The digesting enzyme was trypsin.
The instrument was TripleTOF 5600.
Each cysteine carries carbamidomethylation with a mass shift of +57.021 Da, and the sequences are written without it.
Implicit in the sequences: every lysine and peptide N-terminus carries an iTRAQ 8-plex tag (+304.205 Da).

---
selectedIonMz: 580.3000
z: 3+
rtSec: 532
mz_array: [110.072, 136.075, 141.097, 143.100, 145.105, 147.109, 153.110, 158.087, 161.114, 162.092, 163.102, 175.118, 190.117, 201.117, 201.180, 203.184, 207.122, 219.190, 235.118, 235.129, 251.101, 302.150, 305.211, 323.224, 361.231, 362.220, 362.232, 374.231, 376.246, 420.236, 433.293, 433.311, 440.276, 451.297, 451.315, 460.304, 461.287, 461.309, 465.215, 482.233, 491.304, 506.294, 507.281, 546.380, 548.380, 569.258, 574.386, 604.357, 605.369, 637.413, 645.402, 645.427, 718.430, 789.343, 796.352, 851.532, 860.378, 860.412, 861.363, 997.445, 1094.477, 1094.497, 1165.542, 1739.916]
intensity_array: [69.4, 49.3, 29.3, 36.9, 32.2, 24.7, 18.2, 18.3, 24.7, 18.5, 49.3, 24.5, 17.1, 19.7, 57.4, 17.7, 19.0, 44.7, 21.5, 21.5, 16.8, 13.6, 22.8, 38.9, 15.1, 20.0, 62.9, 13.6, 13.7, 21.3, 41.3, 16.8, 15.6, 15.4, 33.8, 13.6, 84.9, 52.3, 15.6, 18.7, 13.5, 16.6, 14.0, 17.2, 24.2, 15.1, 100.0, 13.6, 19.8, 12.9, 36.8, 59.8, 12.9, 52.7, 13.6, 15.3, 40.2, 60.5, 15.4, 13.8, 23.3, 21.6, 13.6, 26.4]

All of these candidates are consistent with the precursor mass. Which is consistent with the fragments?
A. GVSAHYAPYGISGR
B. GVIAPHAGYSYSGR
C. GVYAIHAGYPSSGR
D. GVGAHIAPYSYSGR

Result: B, GVIAPHAGYSYSGR. Matched b and y ion counts: 3 for A, 13 for B, 3 for C and 5 for D.

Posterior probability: 99%
Peak identities: 175.118: y1, 482.233: y4, 569.258: y5, 789.343: y7, 860.378: y8, 997.445: y9, 1094.497: y10, 1165.542: y11, 362.232: b1, 461.309: b2, 574.386: b3, 645.427: b4, 440.276: b6 2+, 302.150: y3-NH3, 465.215: y4-NH3, 433.311: a2, 110.072: Imm-H, 136.075: Imm-Y, 305.211: intact tag